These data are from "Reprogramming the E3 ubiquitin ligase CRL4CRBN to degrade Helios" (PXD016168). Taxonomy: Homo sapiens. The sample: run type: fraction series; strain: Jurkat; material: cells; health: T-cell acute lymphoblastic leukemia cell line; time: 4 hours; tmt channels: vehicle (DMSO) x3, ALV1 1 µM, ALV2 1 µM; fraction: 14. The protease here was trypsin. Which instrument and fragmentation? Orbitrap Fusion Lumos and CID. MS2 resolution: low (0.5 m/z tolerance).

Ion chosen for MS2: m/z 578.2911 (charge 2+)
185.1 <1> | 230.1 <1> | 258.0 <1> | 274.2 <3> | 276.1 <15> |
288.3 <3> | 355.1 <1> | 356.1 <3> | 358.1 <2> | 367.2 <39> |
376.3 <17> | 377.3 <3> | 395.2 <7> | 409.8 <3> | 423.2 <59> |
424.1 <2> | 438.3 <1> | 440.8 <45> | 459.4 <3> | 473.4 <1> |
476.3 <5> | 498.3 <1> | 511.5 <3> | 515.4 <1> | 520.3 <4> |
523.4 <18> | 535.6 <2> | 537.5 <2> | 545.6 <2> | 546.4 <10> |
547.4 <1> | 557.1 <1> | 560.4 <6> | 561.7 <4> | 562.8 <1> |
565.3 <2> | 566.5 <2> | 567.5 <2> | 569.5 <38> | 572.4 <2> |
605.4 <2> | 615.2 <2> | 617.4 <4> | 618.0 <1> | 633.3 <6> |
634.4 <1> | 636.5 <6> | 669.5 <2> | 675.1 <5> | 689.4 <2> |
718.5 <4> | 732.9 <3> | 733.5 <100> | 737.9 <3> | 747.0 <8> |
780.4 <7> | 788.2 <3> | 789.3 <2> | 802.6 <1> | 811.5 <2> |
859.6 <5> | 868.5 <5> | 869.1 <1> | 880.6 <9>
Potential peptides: {"C(cam)DFPIM(ox)K(tmt)": "near certain, 99%"}
Formula: C48[13C]4H83N10[15N]O14S2; Mass error: +0.8 ppm; Share of listed intensity explained: 74%; Organism: Homo sapiens; Measured neutral mass: 1154.568 Da
Fragment ions:
185.1 <1> none | 230.1 <1> none | 258.0 <1> none | 274.2 <3> none | 276.1 <15> b2 |
288.3 <3> none | 355.1 <1> none | 356.1 <3> none | 358.1 <2> none | 367.2 <39> y4^2+ |
376.3 <17> y1 | 377.3 <3> y1 13C | 395.2 <7> a3 | 409.8 <3> none | 423.2 <59> b3 |
424.1 <2> b3 13C | 438.3 <1> none | 440.8 <45> y5^2+ | 459.4 <3> none | 473.4 <1> none |
476.3 <5> none | 498.3 <1> none | 511.5 <3> none | 515.4 <1> none | 520.3 <4> b4 |
523.4 <18> y2 | 535.6 <2> none | 537.5 <2> none | 545.6 <2> none | 546.4 <10> none |
547.4 <1> none | 557.1 <1> none | 560.4 <6> none | 561.7 <4> none | 562.8 <1> none |
565.3 <2> none | 566.5 <2> none | 567.5 <2> none | 569.5 <38> p-H2O^2+ | 572.4 <2> none |
605.4 <2> none | 615.2 <2> none | 617.4 <4> none | 618.0 <1> none | 633.3 <6> b5 |
634.4 <1> b5 13C | 636.5 <6> y3 | 669.5 <2> none | 675.1 <5> none | 689.4 <2> none |
718.5 <4> none | 732.9 <3> none | 733.5 <100> y4 | 737.9 <3> none | 747.0 <8> none |
780.4 <7> b6 | 788.2 <3> none | 789.3 <2> none | 802.6 <1> none | 811.5 <2> none |
859.6 <5> none | 868.5 <5> none | 869.1 <1> none | 880.6 <9> y5